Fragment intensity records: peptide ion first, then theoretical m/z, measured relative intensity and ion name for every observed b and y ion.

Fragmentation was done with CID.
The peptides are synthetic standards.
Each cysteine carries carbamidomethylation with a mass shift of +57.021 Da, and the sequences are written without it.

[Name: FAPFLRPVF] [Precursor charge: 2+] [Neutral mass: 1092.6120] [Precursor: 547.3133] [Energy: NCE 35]
219.113 [20] b2
362.207 [20] y3
438.261 [1000] y7++
464.774 [60] b8++
473.779 [20] y8++
518.309 [30] y4
576.318 [10] b5
631.393 [20] y5
732.419 [30] b6
875.514 [70] y7
928.540 [20] b8

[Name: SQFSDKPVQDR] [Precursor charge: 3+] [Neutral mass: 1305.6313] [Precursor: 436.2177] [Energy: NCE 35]
216.098 [120] b2
307.666 [20] y5++
363.166 [20] b3
418.204 [20] y3
429.227 [20] y7++
472.743 [80] y8++
546.278 [1000] y9++

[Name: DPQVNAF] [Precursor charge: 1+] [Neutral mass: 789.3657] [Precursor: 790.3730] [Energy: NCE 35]
341.146 [110] b3
351.166 [20] y3
440.214 [330] b4
450.235 [10] y4
554.257 [190] b5
578.293 [40] y5
625.294 [1000] b6
675.346 [40] y6

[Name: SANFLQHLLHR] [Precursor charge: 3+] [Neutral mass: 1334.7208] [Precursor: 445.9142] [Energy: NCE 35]
159.076 [50] b2
312.178 [10] y2
338.206 [20] y5++
402.235 [20] y6++
420.188 [30] b4
425.262 [20] y3
458.777 [80] y7++
532.312 [110] y8++
533.272 [160] b5
581.312 [90] b10++
589.333 [1000] y9++
624.852 [20] y10++

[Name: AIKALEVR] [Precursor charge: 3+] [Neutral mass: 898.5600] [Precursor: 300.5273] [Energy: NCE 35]
157.115 [347] b3++
175.119 [122] y1
185.128 [184] b2
249.176 [61] b5++
258.661 [41] y4++
274.187 [204] y2
294.179 [102] y5++
313.223 [122] b3
358.227 [1000] y6++
384.261 [41] b4
403.230 [163] y3
414.769 [347] y7++
497.345 [41] b5

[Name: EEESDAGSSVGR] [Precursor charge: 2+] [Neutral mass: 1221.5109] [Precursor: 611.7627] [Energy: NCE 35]
232.140 [330] y2
259.092 [40] b2
331.209 [170] y3
388.135 [50] b3
418.241 [490] y4
475.167 [20] b4
482.720 [100] y10++
505.273 [220] y5
547.241 [20] y11++
562.294 [1000] y6
590.194 [90] b5
633.331 [480] y7
661.231 [110] b6
718.253 [50] b7
748.358 [210] y8
805.285 [50] b8
835.390 [400] y9
892.317 [30] b9
964.433 [160] y10
991.385 [50] b10

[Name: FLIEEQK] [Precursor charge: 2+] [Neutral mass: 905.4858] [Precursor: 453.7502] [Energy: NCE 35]
261.160 [400] b2
275.171 [20] y2
323.674 [30] y5++
374.244 [50] b3
404.214 [50] y3
503.286 [20] b4
533.257 [170] y4
632.329 [20] b5
646.341 [1000] y5
759.425 [40] y6
760.388 [30] b6

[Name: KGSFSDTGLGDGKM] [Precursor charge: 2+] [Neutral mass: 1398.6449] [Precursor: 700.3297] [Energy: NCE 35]
273.156 [20] b3
278.153 [40] y2
335.175 [280] y3
420.224 [60] b4
450.202 [40] y4
490.721 [10] y10++
507.223 [220] y5
564.255 [10] y11++
607.772 [70] y12++
620.307 [60] y6
622.283 [540] b6
625.804 [110] b13++
636.282 [50] y13++
677.329 [130] y7
723.331 [110] b7
778.376 [550] y8
780.352 [110] b8
893.436 [640] b9
950.458 [160] b10
980.435 [130] y10
1065.485 [1000] b11
1122.506 [390] b12
1127.504 [60] y11
1214.536 [70] y12
1250.601 [80] b13
1271.557 [310] y13

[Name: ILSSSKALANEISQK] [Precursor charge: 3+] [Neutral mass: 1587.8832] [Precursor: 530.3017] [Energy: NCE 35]
227.175 [100] b2
362.203 [20] y3
475.287 [30] y4
557.809 [20] b11++
638.349 [40] y12++
681.865 [1000] y13++
718.373 [10] y6
738.407 [70] y14++

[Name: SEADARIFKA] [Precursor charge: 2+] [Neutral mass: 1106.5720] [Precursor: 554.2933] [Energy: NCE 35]
217.082 [480] b2
218.150 [170] y2
288.119 [90] b3
315.646 [30] b6++
317.705 [20] y5++
353.224 [200] y6++
365.218 [110] y3
403.146 [160] b4
410.737 [80] y7++
445.722 [60] b8++
446.256 [740] y8++
474.183 [30] b5
478.302 [80] y4
509.769 [130] b9++
510.777 [140] y9++
630.284 [160] b6
634.404 [110] y5
705.441 [540] y6
743.368 [360] b7
820.468 [240] y7
890.437 [1000] b8
891.505 [740] y8

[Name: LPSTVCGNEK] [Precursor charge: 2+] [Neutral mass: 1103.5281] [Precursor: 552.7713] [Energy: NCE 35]
211.144 [40] b2
298.176 [10] b3
353.663 [20] y6++
399.224 [10] b4
447.220 [90] y4
496.229 [1000] y9++
498.292 [40] b5
607.250 [190] y5
658.323 [20] b6
706.319 [110] y6
807.367 [90] y7
894.399 [310] y8
958.430 [20] b9
991.451 [50] y9